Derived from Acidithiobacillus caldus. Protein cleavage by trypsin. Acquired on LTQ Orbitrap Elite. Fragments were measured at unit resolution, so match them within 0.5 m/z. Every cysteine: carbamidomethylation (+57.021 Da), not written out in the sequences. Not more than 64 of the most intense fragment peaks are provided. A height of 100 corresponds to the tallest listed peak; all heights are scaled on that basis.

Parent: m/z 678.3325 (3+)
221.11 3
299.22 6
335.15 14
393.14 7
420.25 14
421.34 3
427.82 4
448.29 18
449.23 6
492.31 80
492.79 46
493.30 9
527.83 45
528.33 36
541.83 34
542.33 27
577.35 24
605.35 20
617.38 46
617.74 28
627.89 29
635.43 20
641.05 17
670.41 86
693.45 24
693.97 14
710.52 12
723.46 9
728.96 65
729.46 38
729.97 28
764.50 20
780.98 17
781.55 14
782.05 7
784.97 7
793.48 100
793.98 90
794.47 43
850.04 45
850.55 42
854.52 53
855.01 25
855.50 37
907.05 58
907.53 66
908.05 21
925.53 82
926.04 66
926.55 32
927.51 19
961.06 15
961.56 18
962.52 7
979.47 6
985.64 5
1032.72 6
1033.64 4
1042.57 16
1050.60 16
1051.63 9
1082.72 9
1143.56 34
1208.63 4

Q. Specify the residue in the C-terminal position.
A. R (arginine).

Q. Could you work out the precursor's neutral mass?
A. The value is 2031.976 Da, the product of (m/z − 1.00728) and 3.

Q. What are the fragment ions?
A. 393.14 (y7++) | 492.31 (y9++) | 527.83 (y10++) | 627.89 (y12++) | 728.96 (y14++) | 793.48 (y15++) | 850.04 (y16++) | 907.05 (y17++) | 605.35 (y17+++) | 221.11 (b2) | 335.15 (b3) | 448.29 (b4) | 979.47 (b9) | 1050.60 (b10) | 420.25 (a4) | 577.35 (b5 or y11++) | 693.45 (y13++ or b13++) | 449.23 (b4 13C) | 1051.63 (b10 13C)

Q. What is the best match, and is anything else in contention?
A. GYNIEAMTVAPTHDASISR
Reliability: 99%

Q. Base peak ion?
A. m/z 793.48 is y15++: the last 15 residues (EAMTVAPTHDASISR), charge 2+.

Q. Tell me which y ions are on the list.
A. y7, y9, y10, y12, y14, y15, y16 and y17.

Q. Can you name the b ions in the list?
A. b2, b3, b4, b9 and b10.

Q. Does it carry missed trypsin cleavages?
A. Zero.